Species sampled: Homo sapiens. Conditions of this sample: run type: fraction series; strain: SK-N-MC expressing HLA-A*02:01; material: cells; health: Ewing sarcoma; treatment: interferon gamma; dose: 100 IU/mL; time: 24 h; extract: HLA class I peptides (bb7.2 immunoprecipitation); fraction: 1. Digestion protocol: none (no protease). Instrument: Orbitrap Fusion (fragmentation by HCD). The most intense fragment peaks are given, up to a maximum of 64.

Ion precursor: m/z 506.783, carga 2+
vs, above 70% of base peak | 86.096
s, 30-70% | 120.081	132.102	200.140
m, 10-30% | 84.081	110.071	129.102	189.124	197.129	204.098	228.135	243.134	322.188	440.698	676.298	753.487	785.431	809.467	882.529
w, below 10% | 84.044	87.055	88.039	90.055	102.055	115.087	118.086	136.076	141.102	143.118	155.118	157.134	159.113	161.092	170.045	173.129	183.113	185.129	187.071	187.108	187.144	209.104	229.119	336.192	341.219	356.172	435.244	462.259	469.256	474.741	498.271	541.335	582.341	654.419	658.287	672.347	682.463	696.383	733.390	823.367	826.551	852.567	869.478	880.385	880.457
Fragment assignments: {"90.055": "y1 +A", "204.098": "y2 +N", "672.347": "y6", "785.431": "y7 +L", "228.135": "b2 +NL", "341.219": "b3 +L", "696.383": "b6 +AHF", "809.467": "b7 +I", "462.259": "b8²⁺ +N", "187.071": "y2-NH3", "87.055": "a1", "200.140": "a2", "498.271": "p-NH3²⁺", "157.134": "internal LA-CO", "185.129": "internal LA", "209.104": "internal AH", "322.188": "internal LAH", "356.172": "internal AHF", "469.256": "internal LAHF", "86.096": "imm. L/I", "110.071": "imm. H", "120.081": "imm. F"}
Candidates, best first:
#1 NLLAHFINA [near certain, 99%]
Modifications: none | Chemical formula: C47H73N13O12 | Bond coverage: 5 of 8 | Source protein: Mitochondrial carrier homolog 1 (MTCH1, Q9NZJ7) | Residues: 271-279 | Taxon: Homo sapiens | Measured neutral mass: 1011.551 Da | Order not fixed by the main ion series: N1-L2, A4-F6